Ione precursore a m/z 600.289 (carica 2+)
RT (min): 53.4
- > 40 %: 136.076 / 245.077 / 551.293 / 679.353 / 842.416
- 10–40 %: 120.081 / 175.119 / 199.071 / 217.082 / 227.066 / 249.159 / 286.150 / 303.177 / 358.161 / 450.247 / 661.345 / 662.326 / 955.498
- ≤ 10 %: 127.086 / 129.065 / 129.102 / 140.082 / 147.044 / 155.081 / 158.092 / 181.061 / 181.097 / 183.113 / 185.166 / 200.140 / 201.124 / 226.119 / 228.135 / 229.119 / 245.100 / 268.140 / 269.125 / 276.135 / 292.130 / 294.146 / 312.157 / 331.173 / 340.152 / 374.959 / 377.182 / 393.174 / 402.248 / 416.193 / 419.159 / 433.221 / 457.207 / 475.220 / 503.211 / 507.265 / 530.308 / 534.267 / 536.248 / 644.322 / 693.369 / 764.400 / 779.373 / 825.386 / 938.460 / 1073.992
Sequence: EDLYQTFQR
Probability: 99%
Modifications: none
Theoretical neutral mass: 1198.5619 Da
Share of listed intensity explained: 80%
Bonds covered: 7 of 8
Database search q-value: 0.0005
Protein's organism: Salpingoeca rosetta
Peak annotations:
175.12	y1
303.18	y2
450.25	y3
551.29	y4
679.35	y5
842.42	y6
955.50	y7
245.08	b2
358.16	b3
158.09	y1-NH3
286.15	y2-NH3
433.22	y3-NH3
534.27	y4-NH3
661.35	y5-H2O
662.33	y5-NH3
331.17	y5-H2O^2+
825.39	y6-NH3
227.07	b2-H2O
340.15	b3-H2O
503.21	b4-H2O
217.08	a2
201.12	int DL-CO
229.12	int DL
276.14	int FQ
292.13	int YQ
377.18	int QTF
393.17	int YQT
120.08	Imm-F
136.08	Imm-Y

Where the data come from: The protease used was trypsin.